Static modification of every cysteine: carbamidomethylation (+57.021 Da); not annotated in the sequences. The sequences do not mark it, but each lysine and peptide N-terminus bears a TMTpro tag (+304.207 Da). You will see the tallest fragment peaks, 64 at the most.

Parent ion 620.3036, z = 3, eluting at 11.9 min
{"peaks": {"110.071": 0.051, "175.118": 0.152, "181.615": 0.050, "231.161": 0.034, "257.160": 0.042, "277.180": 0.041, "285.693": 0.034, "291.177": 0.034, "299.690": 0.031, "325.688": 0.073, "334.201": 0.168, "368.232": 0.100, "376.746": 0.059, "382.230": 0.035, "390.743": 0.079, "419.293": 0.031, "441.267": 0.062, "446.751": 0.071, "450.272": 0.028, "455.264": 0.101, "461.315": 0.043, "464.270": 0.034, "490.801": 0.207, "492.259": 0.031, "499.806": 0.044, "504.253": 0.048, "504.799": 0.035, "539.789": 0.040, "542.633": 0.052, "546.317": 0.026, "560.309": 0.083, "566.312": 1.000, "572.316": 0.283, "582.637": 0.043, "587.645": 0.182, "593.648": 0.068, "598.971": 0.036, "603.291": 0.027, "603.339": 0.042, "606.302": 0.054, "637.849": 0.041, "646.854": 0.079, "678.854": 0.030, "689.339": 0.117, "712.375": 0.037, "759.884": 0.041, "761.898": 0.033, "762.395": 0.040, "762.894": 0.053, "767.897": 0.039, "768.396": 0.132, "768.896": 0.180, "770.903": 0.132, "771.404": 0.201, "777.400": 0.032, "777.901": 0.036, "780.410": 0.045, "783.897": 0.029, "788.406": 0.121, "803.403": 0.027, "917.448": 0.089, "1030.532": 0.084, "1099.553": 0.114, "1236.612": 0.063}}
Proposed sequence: RHS(ph)LEVM(ox)NSMVR
How sure: very strong, 99%
Molecular formula: C67[13C]7H129N22[15N]2O25PS2 | Precursor error: -1.4 ppm | Bond coverage: 6 of 11 | Source protein: Tyrosine-protein phosphatase non-receptor type 14 (PTPN14, Q15678) | Protein positions: 640-651 | Organism: Homo sapiens | Residues whose order the peaks leave open: S3-E5, V6-M7, S9-V11
Annotated peaks:
110.071 → imm(H)
175.118 → y1
231.161 → b1^2+
257.160 → y2-NH3
291.177 → b2-NH3^2+
299.690 → b2^2+
334.201 → b3-H3PO4^2+
390.743 → b4-H3PO4^2+
455.264 → b5-H3PO4^2+
461.315 → b1
492.259 → y4
504.253 → b5^2+
504.799 → b6-H3PO4^2+
587.645 → p-H3PO4^3+
598.971 → p-CH4SO^3+
606.302 → y5
678.854 → b9-H3PO4^2+
689.339 → y6-CH4SO
788.406 → y7-CH4SO
917.448 → y8-CH4SO
1030.532 → y9-CH4SO

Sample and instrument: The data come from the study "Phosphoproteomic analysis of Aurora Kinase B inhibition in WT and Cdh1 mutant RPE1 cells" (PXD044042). The sample was obtained from Homo sapiens. Sample conditions: strain: RPE1; material: cells; tmt mix: wild type and Cdh1 mutant, barasertib and untreated. The peptides result from digestion with trypsin. Data were collected with HCD fragmentation on Orbitrap Eclipse.